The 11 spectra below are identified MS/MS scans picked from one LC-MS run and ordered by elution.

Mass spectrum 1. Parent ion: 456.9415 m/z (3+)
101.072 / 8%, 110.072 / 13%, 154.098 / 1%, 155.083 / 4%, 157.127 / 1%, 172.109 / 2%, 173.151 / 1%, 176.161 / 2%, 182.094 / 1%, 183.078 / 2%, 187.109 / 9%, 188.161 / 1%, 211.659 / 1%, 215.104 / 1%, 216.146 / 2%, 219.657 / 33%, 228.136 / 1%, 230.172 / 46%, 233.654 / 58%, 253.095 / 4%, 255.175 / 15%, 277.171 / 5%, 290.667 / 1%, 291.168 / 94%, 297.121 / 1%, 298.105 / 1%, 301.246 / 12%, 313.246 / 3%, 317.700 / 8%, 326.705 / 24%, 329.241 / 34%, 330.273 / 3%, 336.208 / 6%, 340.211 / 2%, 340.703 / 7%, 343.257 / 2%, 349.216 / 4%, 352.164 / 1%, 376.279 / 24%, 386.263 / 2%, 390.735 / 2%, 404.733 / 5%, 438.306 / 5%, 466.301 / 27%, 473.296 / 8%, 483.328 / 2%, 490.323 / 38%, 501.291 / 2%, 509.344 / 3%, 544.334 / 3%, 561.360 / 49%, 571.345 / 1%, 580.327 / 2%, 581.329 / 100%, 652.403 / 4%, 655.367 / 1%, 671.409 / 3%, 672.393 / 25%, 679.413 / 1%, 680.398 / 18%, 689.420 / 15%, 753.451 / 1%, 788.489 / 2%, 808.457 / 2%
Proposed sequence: (+229.16)-VHDVQANK(+229.16) [confident, 99%]
Annotated peaks: imm(Q) (101.07), imm(H) (110.07), internal-DV-CO (187.11), internal-DV (215.10), internal-VQ (228.14), cleaved tag (230.17), b(2)++ (233.65), internal-HD (253.10), b(3)++ (291.17), a(1) (301.25), b(1) (329.24), b(4)++ (340.70), internal-HDV (352.16), y(1) (376.28), b(5)++ (404.73), a(2) (438.31), b(2) (466.30), y(2)-NH3 (473.30), y(2) (490.32), y(3)-NH3 (544.33), y(3) (561.36), b(3) (581.33), a(4) (652.40), y(4)-H2O (671.41), y(4)-NH3 (672.39), b(4) (680.40), y(4) (689.42), y(5) (788.49), b(5) (808.46)

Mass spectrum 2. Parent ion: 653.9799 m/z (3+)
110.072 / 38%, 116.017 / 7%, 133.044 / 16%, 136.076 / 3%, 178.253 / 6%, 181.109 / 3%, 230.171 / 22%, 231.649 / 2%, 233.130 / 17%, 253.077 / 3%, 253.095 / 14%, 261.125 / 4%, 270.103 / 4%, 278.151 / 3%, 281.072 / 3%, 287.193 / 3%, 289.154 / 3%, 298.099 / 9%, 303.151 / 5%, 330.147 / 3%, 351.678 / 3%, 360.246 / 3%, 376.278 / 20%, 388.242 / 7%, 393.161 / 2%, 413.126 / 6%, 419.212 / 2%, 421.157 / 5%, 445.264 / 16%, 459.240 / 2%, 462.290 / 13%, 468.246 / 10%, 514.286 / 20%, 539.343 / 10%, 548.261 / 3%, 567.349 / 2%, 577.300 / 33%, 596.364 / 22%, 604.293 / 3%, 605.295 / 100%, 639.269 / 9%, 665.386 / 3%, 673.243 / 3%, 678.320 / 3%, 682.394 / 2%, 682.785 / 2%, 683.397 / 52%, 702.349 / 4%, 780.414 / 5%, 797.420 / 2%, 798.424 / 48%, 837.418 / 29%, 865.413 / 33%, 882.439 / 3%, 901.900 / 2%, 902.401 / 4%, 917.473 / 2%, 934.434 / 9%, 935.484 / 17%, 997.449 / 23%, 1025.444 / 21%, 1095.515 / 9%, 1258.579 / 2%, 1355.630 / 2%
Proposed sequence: (+229.16)-GTGC(+57.02)PYC(+57.02)HDSGYK(+229.16) [confident, 99%]
Annotated peaks: imm(H) (110.07), imm(C(cam)) (133.04), imm(Y) (136.08), cleaved tag (230.17), internal-PY-CO (233.13), internal-HD (253.10), internal-PY (261.13), internal-C(+57.02)H-CO (270.10), b(1) (287.19), internal-C(+57.02)H (298.10), a(2) (360.25), y(1) (376.28), b(2) (388.24), internal-C(+57.02)HD (413.13), internal-C(+57.02)PY (421.16), b(3) (445.26), y(6)-H2O++ (459.24), y(6)++ (468.25), y(2) (539.34), y(7)++ (548.26), a(4) (577.30), y(3) (596.36), b(4) (605.30), b(9)++ (639.27), y(4)-H2O (665.39), internal-PYC(+57.02)HD (673.24), y(9)++ (678.32), b(10)++ (682.79), y(4) (683.40), b(5) (702.35), y(5)-H2O (780.41), y(5) (798.42), a(6) (837.42), b(6) (865.41), y(6)-H2O (917.47), y(6) (935.48), a(7) (997.45), b(7) (1025.44), y(7) (1095.52), y(8) (1258.58), y(9) (1355.63)

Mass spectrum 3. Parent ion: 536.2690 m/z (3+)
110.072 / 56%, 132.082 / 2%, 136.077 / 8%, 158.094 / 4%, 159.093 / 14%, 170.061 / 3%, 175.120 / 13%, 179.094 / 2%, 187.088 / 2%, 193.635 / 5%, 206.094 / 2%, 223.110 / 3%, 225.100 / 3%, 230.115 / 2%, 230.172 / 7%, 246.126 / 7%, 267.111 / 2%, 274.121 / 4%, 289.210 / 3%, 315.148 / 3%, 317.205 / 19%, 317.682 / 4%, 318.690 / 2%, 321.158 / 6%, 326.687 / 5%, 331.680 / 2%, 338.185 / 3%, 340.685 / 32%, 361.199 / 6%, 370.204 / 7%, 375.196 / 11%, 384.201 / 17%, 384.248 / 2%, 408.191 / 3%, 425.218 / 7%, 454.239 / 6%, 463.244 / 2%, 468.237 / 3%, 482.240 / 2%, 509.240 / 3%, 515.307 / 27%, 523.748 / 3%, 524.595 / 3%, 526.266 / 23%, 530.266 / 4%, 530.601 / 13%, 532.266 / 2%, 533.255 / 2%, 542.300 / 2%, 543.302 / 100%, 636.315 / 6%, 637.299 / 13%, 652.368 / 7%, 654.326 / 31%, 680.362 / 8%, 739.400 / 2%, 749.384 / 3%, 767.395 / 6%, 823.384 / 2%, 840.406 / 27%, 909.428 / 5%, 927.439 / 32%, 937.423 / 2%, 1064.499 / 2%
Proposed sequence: (+229.16)-SPEHSWQTSYR [confident, 99%]
Annotated peaks: imm(H) (110.07), imm(Y) (136.08), y(1)-NH3 (158.09), imm(W) (159.09), y(1) (175.12), internal-HS (225.10), internal-QT (230.12), cleaved tag (230.17), internal-SW-CO (246.13), internal-EH (267.11), internal-SW (274.12), a(1) (289.21), internal-WQ (315.15), b(1) (317.21), y(2)-NH3 (321.16), b(4)-H2O++ (331.68), y(2) (338.19), b(4)++ (340.69), b(5)-H2O++ (375.20), b(5)++ (384.20), y(3)-NH3 (408.19), y(3) (425.22), b(6)-H2O++ (468.24), y(4)-NH3 (509.24), a(3) (515.31), y(8)-H2O++ (523.75), y(4) (526.27), p-H2O+++ (530.27), b(7)-H2O++ (532.27), b(3) (543.30), y(5)-H2O (636.32), y(5)-NH3 (637.30), a(4) (652.37), y(5) (654.33), b(4) (680.36), a(5) (739.40), b(5)-H2O (749.38), b(5) (767.40), y(6)-NH3 (823.38), y(6) (840.41), y(7)-H2O (909.43), y(7) (927.44), y(8) (1064.50)

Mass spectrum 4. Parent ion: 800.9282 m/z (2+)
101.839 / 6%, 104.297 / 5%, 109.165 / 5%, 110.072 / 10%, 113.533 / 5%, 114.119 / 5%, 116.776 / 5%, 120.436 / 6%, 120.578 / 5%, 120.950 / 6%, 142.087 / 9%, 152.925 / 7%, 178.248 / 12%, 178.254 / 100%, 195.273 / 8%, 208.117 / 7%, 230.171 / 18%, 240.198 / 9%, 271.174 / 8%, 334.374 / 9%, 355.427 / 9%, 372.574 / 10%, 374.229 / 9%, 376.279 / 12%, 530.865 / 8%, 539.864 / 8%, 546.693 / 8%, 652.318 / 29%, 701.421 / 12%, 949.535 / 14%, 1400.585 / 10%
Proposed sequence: (+229.16)-GSYDTFSHTK(+229.16) [probable, 90%]
Annotated peaks: imm(H) (110.07), cleaved tag (230.17), b(2) (374.23), y(1) (376.28), b(4) (652.32), y(4) (701.42), y(6) (949.54)

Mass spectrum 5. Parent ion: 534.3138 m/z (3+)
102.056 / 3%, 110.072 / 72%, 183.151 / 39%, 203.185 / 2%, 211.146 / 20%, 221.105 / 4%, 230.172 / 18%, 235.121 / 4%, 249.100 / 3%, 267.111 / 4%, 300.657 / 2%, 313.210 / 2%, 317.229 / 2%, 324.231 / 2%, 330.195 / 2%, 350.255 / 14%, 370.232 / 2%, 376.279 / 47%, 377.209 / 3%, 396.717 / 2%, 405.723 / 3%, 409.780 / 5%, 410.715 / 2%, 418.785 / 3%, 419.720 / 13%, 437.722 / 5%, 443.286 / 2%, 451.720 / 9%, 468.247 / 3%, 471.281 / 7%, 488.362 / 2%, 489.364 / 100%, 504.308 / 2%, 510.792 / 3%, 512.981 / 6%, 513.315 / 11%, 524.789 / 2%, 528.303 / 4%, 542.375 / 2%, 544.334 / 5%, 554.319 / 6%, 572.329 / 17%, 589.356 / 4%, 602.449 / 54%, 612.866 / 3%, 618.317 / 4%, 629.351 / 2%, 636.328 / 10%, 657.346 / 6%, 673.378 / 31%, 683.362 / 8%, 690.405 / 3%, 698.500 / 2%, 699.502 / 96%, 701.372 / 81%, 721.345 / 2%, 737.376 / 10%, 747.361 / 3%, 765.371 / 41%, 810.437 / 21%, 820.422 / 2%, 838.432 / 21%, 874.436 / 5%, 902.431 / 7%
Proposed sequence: (+229.16)-M(+15.99)GTTEHPLLK(+229.16) [confident, 99%]
Annotated peaks: imm(E) (102.06), imm(H) (110.07), internal-PL-CO (183.15), internal-PL (211.15), cleaved tag (230.17), internal-HP (235.12), internal-EH-H2O (249.10), internal-EH (267.11), internal-PLL (324.23), y(4)++ (350.26), b(2)-CH4SO (370.23), y(1) (376.28), b(1) (377.21), y(5)++ (418.79), b(6)++ (451.72), b(3)-CH4SO (471.28), y(2) (489.36), p-CH4SO+++ (512.98), b(4)-CH4SO (572.33), y(3) (602.45), y(9)++ (612.87), b(4)-H2O (618.32), b(4) (636.33), y(4) (699.50), b(5)-CH4SO (701.37), a(5) (737.38), b(5)-H2O (747.36), b(5) (765.37), b(6)-CH4SO (838.43), a(6) (874.44), b(6) (902.43)

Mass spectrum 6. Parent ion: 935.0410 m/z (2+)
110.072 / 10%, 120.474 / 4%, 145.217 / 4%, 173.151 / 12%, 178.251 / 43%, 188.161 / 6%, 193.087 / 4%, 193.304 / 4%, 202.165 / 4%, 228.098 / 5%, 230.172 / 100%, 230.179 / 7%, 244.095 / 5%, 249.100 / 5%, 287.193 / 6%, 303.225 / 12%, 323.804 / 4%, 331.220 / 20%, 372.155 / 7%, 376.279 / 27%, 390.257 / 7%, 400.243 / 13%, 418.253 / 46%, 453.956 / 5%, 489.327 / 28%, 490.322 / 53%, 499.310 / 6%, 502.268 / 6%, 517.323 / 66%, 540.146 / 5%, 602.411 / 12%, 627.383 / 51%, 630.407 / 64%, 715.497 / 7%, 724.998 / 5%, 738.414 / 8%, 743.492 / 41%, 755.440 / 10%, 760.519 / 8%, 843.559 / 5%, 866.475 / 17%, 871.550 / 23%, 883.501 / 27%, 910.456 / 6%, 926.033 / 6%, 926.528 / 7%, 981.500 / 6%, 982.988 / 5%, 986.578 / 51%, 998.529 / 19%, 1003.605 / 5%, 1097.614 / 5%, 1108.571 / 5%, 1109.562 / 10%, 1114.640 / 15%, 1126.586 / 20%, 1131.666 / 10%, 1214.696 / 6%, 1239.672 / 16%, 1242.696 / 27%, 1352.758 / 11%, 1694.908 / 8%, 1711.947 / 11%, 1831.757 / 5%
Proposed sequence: (+229.16)-TSVLLQDQQHNK(+229.16) [confident, 99%]
Annotated peaks: imm(H) (110.07), cleaved tag (230.17), internal-QD (244.10), a(1) (303.23), b(1) (331.22), internal-QDQ (372.16), y(1) (376.28), a(2) (390.26), b(2)-H2O (400.24), b(2) (418.25), a(3) (489.33), y(2) (490.32), b(3)-H2O (499.31), b(3) (517.32), a(4) (602.41), y(3) (627.38), b(4) (630.41), a(5) (715.50), y(4)-NH3 (738.41), b(5) (743.49), y(4) (755.44), a(6) (843.56), y(5)-NH3 (866.48), b(6) (871.55), y(5) (883.50), p-H2O++ (926.03), p-NH3++ (926.53), y(6)-NH3 (981.50), b(7) (986.58), y(6) (998.53), b(8)-NH3 (1097.61), y(7)-H2O (1108.57), y(7)-NH3 (1109.56), b(8) (1114.64), y(7) (1126.59), a(9) (1214.70), y(8) (1239.67), b(9) (1242.70), y(9) (1352.76)

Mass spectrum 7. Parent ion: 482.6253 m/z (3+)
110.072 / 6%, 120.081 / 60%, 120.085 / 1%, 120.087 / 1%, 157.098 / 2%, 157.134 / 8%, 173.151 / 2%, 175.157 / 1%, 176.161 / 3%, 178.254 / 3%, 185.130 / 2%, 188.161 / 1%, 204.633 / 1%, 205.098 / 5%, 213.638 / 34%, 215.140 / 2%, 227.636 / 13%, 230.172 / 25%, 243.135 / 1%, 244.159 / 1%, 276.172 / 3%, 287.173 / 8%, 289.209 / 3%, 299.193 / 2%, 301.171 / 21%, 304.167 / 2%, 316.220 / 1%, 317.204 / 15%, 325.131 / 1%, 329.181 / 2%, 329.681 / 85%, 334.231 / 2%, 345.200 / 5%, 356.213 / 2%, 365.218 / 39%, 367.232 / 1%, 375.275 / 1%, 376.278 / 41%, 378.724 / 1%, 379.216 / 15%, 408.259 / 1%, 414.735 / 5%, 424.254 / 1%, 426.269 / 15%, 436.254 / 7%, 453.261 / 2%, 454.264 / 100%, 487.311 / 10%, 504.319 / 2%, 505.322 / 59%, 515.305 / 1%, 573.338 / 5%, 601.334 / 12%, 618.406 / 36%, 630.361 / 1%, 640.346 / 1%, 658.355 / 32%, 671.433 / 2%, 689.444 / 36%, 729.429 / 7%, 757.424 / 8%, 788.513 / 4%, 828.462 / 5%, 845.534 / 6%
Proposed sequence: (+229.16)-SHFGVALEK(+229.16) [confident, 99%]
Annotated peaks: imm(H) (110.07), imm(F) (120.08), internal-GV (157.10), internal-AL-CO (157.13), internal-AL (185.13), internal-FG (205.10), internal-LE-CO (215.14), b(2)++ (227.64), cleaved tag (230.17), internal-LE (243.14), y(2)-H2O++ (244.16), a(1) (289.21), b(3)++ (301.17), internal-FGV (304.17), b(1) (317.20), b(4)++ (329.68), y(1) (376.28), b(5)++ (379.22), b(6)++ (414.74), a(2) (426.27), b(2)-H2O (436.25), b(2) (454.26), y(2)-H2O (487.31), y(2) (505.32), a(3) (573.34), b(3) (601.33), y(3) (618.41), a(4) (630.36), b(4)-H2O (640.35), b(4) (658.36), y(4)-H2O (671.43), y(4) (689.44), a(5) (729.43), b(5) (757.42), y(5) (788.51), b(6) (828.46), y(6) (845.53)

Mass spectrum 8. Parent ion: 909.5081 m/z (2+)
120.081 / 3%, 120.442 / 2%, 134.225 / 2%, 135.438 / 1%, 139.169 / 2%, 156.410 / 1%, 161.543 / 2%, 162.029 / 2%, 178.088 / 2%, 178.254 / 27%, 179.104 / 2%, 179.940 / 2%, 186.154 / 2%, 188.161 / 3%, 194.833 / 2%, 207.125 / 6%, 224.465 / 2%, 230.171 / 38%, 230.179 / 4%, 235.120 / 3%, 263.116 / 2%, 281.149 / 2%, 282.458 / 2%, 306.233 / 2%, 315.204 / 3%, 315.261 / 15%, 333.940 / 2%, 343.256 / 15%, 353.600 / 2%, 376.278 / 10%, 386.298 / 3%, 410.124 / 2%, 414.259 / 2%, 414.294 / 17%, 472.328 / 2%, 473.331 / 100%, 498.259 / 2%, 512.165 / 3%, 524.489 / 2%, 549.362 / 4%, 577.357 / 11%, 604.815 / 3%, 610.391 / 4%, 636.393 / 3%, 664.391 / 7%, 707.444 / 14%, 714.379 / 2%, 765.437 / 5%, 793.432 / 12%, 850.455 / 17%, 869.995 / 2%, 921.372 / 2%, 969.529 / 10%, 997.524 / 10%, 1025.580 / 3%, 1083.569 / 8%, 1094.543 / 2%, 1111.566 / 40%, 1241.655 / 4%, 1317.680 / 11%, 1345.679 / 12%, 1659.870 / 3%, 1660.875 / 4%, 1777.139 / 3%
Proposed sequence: (+229.16)-LAYSEGFNPHPK(+229.16) [confident, 99%]
Annotated peaks: imm(F) (120.08), internal-PH-CO (207.13), cleaved tag (230.17), internal-PH (235.12), a(1) (315.26), b(1) (343.26), y(1) (376.28), a(2) (386.30), b(2) (414.29), y(2) (473.33), a(3) (549.36), b(3) (577.36), y(3) (610.39), a(4) (636.39), b(4) (664.39), y(4) (707.44), a(5) (765.44), b(5) (793.43), b(6) (850.46), a(7) (969.53), b(7) (997.52), y(7) (1025.58), a(8) (1083.57), b(8)-NH3 (1094.54), b(8) (1111.57), y(9) (1241.66), a(10) (1317.68), b(10) (1345.68)

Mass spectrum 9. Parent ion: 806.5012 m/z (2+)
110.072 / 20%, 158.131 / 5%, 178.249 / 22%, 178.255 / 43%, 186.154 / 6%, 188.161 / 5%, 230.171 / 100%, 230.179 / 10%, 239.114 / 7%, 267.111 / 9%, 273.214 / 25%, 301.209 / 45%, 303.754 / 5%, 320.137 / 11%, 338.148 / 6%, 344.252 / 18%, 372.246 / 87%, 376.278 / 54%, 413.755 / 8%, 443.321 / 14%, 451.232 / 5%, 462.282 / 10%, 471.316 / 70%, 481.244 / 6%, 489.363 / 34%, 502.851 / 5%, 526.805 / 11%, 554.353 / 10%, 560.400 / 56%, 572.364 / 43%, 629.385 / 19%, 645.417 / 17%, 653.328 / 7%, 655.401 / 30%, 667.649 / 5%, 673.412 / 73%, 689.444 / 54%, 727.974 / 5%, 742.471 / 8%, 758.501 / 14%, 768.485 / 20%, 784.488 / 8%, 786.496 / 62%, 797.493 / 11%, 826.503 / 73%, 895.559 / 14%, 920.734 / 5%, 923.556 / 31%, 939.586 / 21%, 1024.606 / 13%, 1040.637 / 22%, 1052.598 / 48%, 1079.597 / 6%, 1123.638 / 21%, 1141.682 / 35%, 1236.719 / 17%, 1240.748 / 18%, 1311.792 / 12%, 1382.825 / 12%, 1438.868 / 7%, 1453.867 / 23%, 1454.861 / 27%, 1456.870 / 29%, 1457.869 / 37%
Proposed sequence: (+229.16)-AAVTTLHEALK(+229.16) [confident, 99%]
Annotated peaks: imm(H) (110.07), cleaved tag (230.17), internal-HE-CO (239.11), internal-HE (267.11), a(1) (273.21), b(1) (301.21), internal-HEA-H2O (320.14), internal-HEA (338.15), a(2) (344.25), b(2) (372.25), y(1) (376.28), y(5)++ (413.76), a(3) (443.32), internal-LHEA (451.23), b(7)++ (462.28), b(3) (471.32), internal-TLHE (481.24), y(2) (489.36), b(8)++ (526.81), b(4)-H2O (554.35), y(3) (560.40), b(4) (572.36), a(5) (645.42), b(5)-H2O (655.40), b(5) (673.41), y(4) (689.44), a(6) (758.50), b(6)-H2O (768.49), b(6) (786.50), p-H2O++ (797.49), y(5) (826.50), a(7) (895.56), b(7) (923.56), y(6) (939.59), a(8) (1024.61), y(7) (1040.64), b(8) (1052.60), b(9) (1123.64), y(8) (1141.68), b(10) (1236.72), y(9) (1240.75), y(10) (1311.79)

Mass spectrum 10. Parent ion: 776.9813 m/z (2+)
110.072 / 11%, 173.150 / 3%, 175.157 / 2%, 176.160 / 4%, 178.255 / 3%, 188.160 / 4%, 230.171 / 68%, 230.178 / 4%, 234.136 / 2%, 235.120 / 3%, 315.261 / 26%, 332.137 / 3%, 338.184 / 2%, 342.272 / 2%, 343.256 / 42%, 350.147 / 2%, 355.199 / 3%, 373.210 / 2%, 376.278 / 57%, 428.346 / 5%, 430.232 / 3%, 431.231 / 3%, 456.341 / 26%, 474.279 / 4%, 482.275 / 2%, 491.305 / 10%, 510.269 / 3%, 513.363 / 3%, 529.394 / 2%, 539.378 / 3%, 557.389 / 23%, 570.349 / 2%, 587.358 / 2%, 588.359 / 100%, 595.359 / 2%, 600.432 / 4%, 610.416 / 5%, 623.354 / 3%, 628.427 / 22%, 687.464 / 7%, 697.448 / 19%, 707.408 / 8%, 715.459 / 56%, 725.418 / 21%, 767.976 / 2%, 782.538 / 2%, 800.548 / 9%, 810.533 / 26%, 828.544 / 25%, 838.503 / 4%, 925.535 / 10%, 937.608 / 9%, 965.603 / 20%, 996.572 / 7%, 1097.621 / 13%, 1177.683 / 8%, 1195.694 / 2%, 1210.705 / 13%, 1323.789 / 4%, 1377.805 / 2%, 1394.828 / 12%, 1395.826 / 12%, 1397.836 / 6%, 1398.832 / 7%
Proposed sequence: (+229.16)-IITASIHPDK(+229.16) [confident, 99%]
Annotated peaks: imm(H) (110.07), cleaved tag (230.17), internal-HP (235.12), a(1) (315.26), internal-SIH (338.18), b(1) (343.26), internal-HPD (350.15), internal-ITAS (373.21), y(1) (376.28), a(2) (428.35), b(2) (456.34), y(2)-NH3 (474.28), y(2) (491.31), a(3) (529.39), b(3)-H2O (539.38), b(3) (557.39), y(3)-H2O (570.35), y(3) (588.36), a(4) (600.43), b(4)-H2O (610.42), b(4) (628.43), a(5) (687.46), b(5)-H2O (697.45), y(4)-H2O (707.41), b(5) (715.46), y(4) (725.42), p-H2O++ (767.98), a(6) (800.55), b(6)-H2O (810.53), b(6) (828.54), y(5) (838.50), y(6) (925.54), a(7) (937.61), b(7) (965.60), y(7) (996.57), y(8) (1097.62), b(9) (1177.68), y(9) (1210.71)

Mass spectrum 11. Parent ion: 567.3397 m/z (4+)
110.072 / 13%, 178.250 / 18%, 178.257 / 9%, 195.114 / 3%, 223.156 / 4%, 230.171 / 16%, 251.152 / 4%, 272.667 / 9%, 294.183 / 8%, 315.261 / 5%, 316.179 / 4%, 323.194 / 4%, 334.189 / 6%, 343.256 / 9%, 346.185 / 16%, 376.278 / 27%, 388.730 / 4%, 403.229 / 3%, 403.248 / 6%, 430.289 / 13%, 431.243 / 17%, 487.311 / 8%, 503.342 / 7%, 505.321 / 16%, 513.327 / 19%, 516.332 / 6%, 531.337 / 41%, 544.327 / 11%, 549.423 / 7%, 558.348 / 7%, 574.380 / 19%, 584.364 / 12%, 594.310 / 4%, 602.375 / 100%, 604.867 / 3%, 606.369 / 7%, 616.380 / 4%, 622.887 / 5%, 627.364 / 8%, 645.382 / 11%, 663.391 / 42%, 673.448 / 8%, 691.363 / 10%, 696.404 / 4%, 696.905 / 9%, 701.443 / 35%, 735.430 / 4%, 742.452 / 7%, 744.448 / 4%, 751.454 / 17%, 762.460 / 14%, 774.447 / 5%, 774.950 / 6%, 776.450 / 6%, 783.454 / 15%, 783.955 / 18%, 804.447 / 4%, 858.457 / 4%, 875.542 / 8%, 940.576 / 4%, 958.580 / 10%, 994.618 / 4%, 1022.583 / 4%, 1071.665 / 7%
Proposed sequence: (+229.16)-LSTAVPPVHLM(+15.99)IVGTEK(+229.16) [confident, 99%]
Annotated peaks: imm(H) (110.07), internal-PP (195.11), internal-HL-CO (223.16), cleaved tag (230.17), internal-HL (251.15), internal-VPP (294.18), a(1) (315.26), y(4)-H2O++ (323.19), internal-PVH (334.19), b(1) (343.26), y(1) (376.28), b(2) (430.29), internal-PPVH (431.24), y(2)-H2O (487.31), a(3) (503.34), y(2) (505.32), b(3)-H2O (513.33), b(3) (531.34), internal-PPVHL (544.33), a(4) (574.38), b(4)-H2O (584.36), internal-PVHLM(+15.99) (594.31), b(4) (602.38), y(3) (606.37), b(10)++ (622.89), y(4)-H2O (645.38), y(4) (663.39), a(5) (673.45), internal-PPVHLM(+15.99) (691.36), b(11)++ (696.40), b(5) (701.44), y(5)-H2O (744.45), y(12)-CH4SO++ (751.45), y(5) (762.46), y(12)-H2O++ (774.45), y(12)-H2O++ isotope (774.95), y(12)++ (783.45), y(12)++ isotope (783.96), y(6) (875.54), y(7)-CH4SO (958.58), b(8) (994.62), y(7) (1022.58), y(8)-CH4SO (1071.67)

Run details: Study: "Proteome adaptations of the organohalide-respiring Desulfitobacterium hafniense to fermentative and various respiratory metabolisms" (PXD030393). The sample comes from Desulfitobacterium hafniense DCB-2. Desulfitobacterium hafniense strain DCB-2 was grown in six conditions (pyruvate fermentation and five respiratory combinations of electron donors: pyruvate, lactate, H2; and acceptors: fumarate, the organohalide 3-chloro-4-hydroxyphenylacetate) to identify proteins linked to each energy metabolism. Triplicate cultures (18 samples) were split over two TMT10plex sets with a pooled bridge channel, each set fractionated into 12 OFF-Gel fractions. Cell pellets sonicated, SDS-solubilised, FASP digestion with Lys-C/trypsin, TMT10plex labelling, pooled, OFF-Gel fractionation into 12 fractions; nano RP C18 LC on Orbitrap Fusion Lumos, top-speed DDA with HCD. Recorded for this sample: strain: DCB-2; material: cells; extract: OFF-Gel peptide fraction; fraction: 09. Protein cleavage by trypsin. MS/MS on Orbitrap Fusion Lumos, fragmentation by HCD.